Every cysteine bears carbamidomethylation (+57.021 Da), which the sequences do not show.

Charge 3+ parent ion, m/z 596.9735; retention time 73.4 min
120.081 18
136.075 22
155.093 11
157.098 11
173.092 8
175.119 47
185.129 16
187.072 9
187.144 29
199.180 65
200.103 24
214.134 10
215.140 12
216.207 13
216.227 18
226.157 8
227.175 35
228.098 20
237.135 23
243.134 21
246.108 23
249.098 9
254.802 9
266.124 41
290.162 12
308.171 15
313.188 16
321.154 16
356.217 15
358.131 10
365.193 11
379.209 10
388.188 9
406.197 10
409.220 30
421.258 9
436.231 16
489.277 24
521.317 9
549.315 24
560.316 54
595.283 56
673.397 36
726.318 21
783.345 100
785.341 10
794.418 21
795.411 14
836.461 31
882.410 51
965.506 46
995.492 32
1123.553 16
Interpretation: SGTLAVHQIVGMGEAYR (prob. 99%)
Molecular formula: C77H125N23O24S; Error: -0.1 ppm; Taxon: Proteus mirabilis; Order not fixed by the main ion series: S1-T3, L4-H7, G13-E14, A15-Y16
Matched peaks: 783.345: y7 | 595.283: y5 | 882.410: y8 | 175.119: y1 | 995.492: y9 | 409.220: y3 | 246.108: b3 | 136.075: immonium Y | 794.418: b8 | 726.318: y6 | 228.098: b3-H2O | 1123.553: y10 | 436.231: int. AVHQ | 321.154: y2-NH3 | 308.171: int. AVH | 365.193: int. VHQ | 379.209: int. HQI | 421.258: int. LAVH
Probable co-eluting peptide: ILEYLAVQSR (2+), giving 227.175: b2 | 356.217: b3 | 489.277: y4 | 560.316: y5 | 673.397: y6 | 836.461: y7 | 965.506: y8

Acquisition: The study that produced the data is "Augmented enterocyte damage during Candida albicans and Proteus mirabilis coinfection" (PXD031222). The study covers Candida albicans and Proteus mirabilis HI4320. Experimental condition: strain: HI4320; medium: KBM cell culture medium; treatment: none (unconditioned medium); time: 5 h. Proteins were proteolysed with trypsin. Instrument of acquisition: Q Exactive HF.